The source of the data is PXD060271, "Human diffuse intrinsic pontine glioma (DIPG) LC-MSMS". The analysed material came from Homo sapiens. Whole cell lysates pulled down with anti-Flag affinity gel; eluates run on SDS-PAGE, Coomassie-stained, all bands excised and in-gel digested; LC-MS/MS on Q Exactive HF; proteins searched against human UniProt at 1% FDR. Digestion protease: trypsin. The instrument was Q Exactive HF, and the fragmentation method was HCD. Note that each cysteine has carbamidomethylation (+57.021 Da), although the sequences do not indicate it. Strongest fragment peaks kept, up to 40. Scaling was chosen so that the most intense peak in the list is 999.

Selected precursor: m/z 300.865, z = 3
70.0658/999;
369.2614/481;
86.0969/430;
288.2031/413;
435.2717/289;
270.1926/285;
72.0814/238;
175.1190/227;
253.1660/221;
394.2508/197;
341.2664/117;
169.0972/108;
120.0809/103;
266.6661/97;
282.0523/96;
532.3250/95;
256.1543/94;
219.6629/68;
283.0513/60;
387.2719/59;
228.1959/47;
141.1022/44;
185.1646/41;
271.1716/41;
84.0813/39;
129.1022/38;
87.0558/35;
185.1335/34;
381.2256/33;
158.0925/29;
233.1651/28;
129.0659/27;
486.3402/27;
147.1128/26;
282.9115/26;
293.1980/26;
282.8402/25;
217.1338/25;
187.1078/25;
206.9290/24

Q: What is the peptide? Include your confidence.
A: IRVPFLR
Match confidence: 98%

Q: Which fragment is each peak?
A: Imm-P = 70.0658 | Imm-V = 72.0814 | Imm-L/I = 86.0969 | Imm-F = 120.0809 | y1-NH3+ = 158.0925 | y1+ = 175.1190 | b3++ = 185.1335 | b2-NH3+ = 253.1660 | y4++ = 266.6661 | b2+ = 270.1926 | y2+ = 288.2031 | a3+ = 341.2664 | b3+ = 369.2614 | y6++ = 394.2508 | y3+ = 435.2717 | y4+ = 532.3250

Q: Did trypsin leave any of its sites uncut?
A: 1; cleavage was missed after R2.

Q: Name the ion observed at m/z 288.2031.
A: The peak at m/z 288.2031 is y2+: the last 2 residues (LR), charge 1+.

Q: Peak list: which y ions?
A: y1, y2, y3, y4 and y6.